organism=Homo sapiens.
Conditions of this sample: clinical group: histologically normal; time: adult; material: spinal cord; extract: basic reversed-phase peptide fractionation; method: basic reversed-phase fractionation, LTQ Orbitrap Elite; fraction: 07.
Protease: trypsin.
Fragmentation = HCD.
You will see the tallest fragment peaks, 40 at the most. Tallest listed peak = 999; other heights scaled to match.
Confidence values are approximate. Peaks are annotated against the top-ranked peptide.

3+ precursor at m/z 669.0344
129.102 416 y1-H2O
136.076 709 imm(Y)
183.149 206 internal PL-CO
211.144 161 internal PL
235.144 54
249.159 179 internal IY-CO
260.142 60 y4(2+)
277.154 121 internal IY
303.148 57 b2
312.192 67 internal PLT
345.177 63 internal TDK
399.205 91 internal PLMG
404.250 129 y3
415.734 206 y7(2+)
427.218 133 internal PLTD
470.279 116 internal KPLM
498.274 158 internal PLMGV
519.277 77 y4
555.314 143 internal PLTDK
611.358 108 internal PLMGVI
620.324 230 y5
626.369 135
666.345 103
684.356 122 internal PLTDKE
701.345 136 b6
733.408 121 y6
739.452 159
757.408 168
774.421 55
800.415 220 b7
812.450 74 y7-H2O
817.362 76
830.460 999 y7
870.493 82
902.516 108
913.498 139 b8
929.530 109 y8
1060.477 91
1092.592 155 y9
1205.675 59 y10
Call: [Carbamyl]-MKPLMGVIYVPLTDKEK
P(correct): 99%
Modifications: carbamylation on the N-terminus
Calculated monoisotopic mass: 2004.0788 Da
Mass error: +1.3 ppm
Matched intensity: 84%
Protein match: Protein-L-isoaspartate(D-aspartate) O-methyltransferase (PCMT1, P22061)
Position in protein: 205-221
Neutral mass: 2004.081 Da
Order not fixed by the main ion series: M1-K2, P3-G6, K15-K17